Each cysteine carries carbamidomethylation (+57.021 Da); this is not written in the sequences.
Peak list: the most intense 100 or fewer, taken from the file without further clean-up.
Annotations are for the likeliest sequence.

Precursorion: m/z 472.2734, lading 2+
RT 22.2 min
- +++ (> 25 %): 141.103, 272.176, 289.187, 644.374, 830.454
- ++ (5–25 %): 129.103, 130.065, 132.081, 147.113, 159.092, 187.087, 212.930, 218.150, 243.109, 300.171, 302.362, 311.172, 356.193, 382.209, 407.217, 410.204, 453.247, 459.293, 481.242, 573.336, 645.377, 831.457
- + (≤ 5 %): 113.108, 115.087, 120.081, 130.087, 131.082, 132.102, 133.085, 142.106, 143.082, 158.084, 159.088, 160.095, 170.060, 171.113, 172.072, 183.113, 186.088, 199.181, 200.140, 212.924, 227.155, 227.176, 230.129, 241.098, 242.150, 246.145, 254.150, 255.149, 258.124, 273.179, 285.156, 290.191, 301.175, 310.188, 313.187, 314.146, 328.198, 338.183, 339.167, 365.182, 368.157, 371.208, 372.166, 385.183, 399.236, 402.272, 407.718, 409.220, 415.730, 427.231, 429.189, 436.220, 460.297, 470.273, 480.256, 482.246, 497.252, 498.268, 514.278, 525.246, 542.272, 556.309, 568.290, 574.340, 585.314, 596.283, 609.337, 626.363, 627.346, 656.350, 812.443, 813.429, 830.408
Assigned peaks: {"147.113": "y(1)", "218.150": "y(2)", "289.187": "y(3)", "402.272": "y(4)", "459.293": "y(5)", "573.336": "y(6)", "644.374": "y(7)", "830.454": "y(8)", "415.730": "y(8)(2+)", "300.171": "b(2)", "371.208": "b(3)", "542.272": "b(5)", "129.103": "y(1)-H2O", "130.087": "y(1)-NH3", "200.140": "y(2)-H2O", "556.309": "y(6)-NH3", "627.346": "y(7)-NH3", "813.429": "y(8)-NH3", "407.217": "y(8)-NH3(2+)", "525.246": "b(5)-NH3", "272.176": "a(2)", "514.278": "a(5)", "115.087": "internal AA-CO", "143.082": "internal AA", "171.113": "internal GI", "172.072": "internal NG", "186.088": "internal AN", "230.129": "internal WA-CO", "242.150": "internal GIA", "243.109": "internal ANG", "258.124": "internal WA", "285.156": "internal NGI", "313.187": "internal GIAA", "356.193": "internal ANGI", "372.166": "internal WAN", "429.189": "internal WANG", "159.092": "imm. W", "160.095": "imm. W isotope", "273.179": "a(2) isotope", "290.191": "y(3) isotope", "301.175": "b(2) isotope", "407.718": "y(8)-NH3(2+) isotope", "460.297": "y(5) isotope", "574.340": "y(6) isotope", "645.377": "y(7) isotope", "831.457": "y(8) isotope"}
Peptide: LWANGIAAK (confident)
PTMs: none
Calculated mass: 942.5287 Da
Precursor error: +3.8 ppm
Matched intensity: 62%
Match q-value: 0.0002
Observed mass: 942.532 Da
Peptide ends: one end was not made by the enzyme

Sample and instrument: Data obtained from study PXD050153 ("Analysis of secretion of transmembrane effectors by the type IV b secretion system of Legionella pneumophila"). The material is from Legionella pneumophila. Peptides were generated by digestion with trypsin. Peptides were fragmented with HCD and the spectra were recorded on Q Exactive.